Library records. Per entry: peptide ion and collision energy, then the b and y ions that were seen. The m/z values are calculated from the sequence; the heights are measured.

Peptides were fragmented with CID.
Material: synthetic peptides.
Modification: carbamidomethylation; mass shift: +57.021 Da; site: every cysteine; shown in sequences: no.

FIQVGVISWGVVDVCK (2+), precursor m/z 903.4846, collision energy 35
307.143,110 (y2)
389.218,150 (b3)
406.212,90 (y3)
488.287,100 (b4)
521.239,530 (y4)
525.258,20 (y9++)
545.308,60 (b5)
581.800,20 (y10++)
620.307,270 (y5)
631.334,20 (y11++)
644.377,350 (b6)
659.845,80 (y12++)
709.379,30 (y13++)
719.376,210 (y6)
757.461,460 (b7)
773.408,300 (y14++)
776.397,830 (y7)
829.950,70 (y15++)
844.493,250 (b8)
962.476,530 (y8)
1030.572,250 (b9)
1049.508,1000 (y9)
1087.594,90 (b10)
1162.593,740 (y10)
1186.662,200 (b11)
1261.661,150 (y11)
1285.730,340 (b12)
1318.682,430 (y12)
1400.757,80 (b13)
1417.751,200 (y13)
1499.826,150 (b14)
1545.809,30 (y14)
1658.893,10 (y15)
1659.856,50 (b15)

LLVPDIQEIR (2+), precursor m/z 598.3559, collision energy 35
227.175,250 (b2)
288.203,20 (y2)
326.244,190 (b3)
435.738,320 (y7++)
485.272,360 (y8++)
545.304,20 (y4)
658.388,10 (y5)
773.415,20 (y6)
870.468,1000 (y7)
908.509,10 (b8)
969.536,120 (y8)

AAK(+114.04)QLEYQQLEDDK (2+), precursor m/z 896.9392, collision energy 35
262.140,70 (y2)
377.167,180 (y3)
385.219,320 (b3)
506.209,270 (y4)
513.278,90 (b4)
584.262,10 (y9++)
587.796,20 (b9++)
619.293,350 (y5)
626.362,180 (b5)
644.338,20 (b10++)
747.352,280 (y6)
755.405,300 (b6)
823.886,50 (b13++)
825.902,890 (y12++)
861.421,110 (y13++)
875.411,290 (y7)
918.468,190 (b7)
1038.474,1000 (y8)
1046.526,230 (b8)
1167.516,860 (y9)
1174.585,170 (b9)
1280.600,720 (y10)
1287.669,260 (b10)
1408.659,420 (y11)
1416.712,210 (b11)
1531.739,200 (b12)
1646.766,80 (b13)

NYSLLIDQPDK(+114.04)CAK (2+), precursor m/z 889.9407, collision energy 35
278.114,60 (b2)
365.146,40 (b3)
378.181,80 (y3)
478.230,60 (b4)
591.314,320 (b5)
594.788,30 (y9++)
620.318,180 (y4)
651.330,40 (y10++)
704.398,270 (b6)
707.872,100 (y11++)
735.345,40 (y5)
751.388,210 (y12++)
781.369,10 (b12++)
816.888,50 (b13++)
819.425,200 (b7)
832.398,1000 (y6)
832.919,560 (y13++)
947.483,160 (b8)
960.457,330 (y7)
1075.484,970 (y8)
1159.563,50 (b10)
1188.568,560 (y9)
1301.652,290 (y10)
1401.701,80 (b11)
1414.736,60 (y11)
1501.768,30 (y12)
1561.732,30 (b12)
1632.769,20 (b13)

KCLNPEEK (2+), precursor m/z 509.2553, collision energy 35
276.155,270 (y2)
289.133,34 (b2)
307.160,11 (b5++)
371.681,34 (b6++)
402.217,45 (b3)
436.203,22 (b7++)
445.208,90 (y7++)
502.251,225 (y4)
516.260,34 (b4)
616.294,124 (y5)
729.378,326 (y6)
742.355,551 (b6)
871.398,180 (b7)
889.408,1000 (y7)

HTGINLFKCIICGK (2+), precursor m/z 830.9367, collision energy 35
239.114,74 (b2)
296.135,37 (b3)
364.165,481 (y3)
409.219,111 (b4)
477.249,222 (y4)
513.267,74 (y8++)
523.262,148 (b5)
569.809,74 (y9++)
590.333,148 (y5)
592.816,37 (b10++)
626.831,74 (y10++)
636.346,222 (b6)
649.358,111 (b11++)
683.373,222 (y11++)
711.883,444 (y12++)
729.373,148 (b12++)
750.364,481 (y6)
757.884,333 (b13++)
762.407,1000 (y13++)
783.415,444 (b7)
878.459,370 (y7)
911.510,222 (b8)
1025.527,481 (y8)
1071.540,37 (b9)
1138.611,222 (y9)
1184.625,259 (b10)
1252.654,407 (y10)
1297.708,556 (b11)
1365.738,74 (y11)
1422.760,519 (y12)
1457.739,111 (b12)
1514.761,37 (b13)
1523.807,74 (y13)

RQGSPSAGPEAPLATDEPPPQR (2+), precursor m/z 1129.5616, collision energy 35
400.230,20 (y3)
497.283,30 (y4)
594.336,980 (y5)
684.342,20 (b7)
723.378,310 (y6)
741.364,10 (b8)
759.383,20 (y14++)
838.417,20 (b9)
939.453,40 (y8)
967.459,230 (b10)
1010.490,30 (y9)
1038.496,60 (b11)
1051.511,10 (y21++)
1220.627,50 (y11)
1248.633,30 (b13)
1291.664,220 (y12)
1319.670,20 (b14)
1420.718,20 (b15)
1517.759,60 (y14)
1535.745,1000 (b16)
1574.781,30 (y15)
1645.818,20 (y16)
1664.787,830 (b17)
1761.840,20 (b18)
1829.903,30 (y18)
1973.956,30 (y20)

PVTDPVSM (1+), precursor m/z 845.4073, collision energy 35
298.176,50 (b3)
336.159,30 (y3)
413.203,1000 (b4)
433.212,810 (y4)
510.256,110 (b5)
548.238,150 (y5)
609.324,440 (b6)
649.286,130 (y6)
696.356,780 (b7)
748.355,20 (y7)

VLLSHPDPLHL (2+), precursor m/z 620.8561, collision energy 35
213.160,50 (b2)
269.161,200 (y2)
326.244,20 (b3)
413.276,20 (b4)
414.722,60 (y7++)
458.238,60 (y8++)
479.298,570 (y4)
486.779,20 (b9++)
514.780,300 (y9++)
550.335,330 (b5)
555.309,1000 (b10++)
571.322,70 (y10++)
594.325,70 (y5)
647.388,10 (b6)
691.377,520 (y6)
762.414,660 (b7)
828.436,100 (y7)
915.468,120 (y8)
972.551,360 (b9)
1028.552,70 (y9)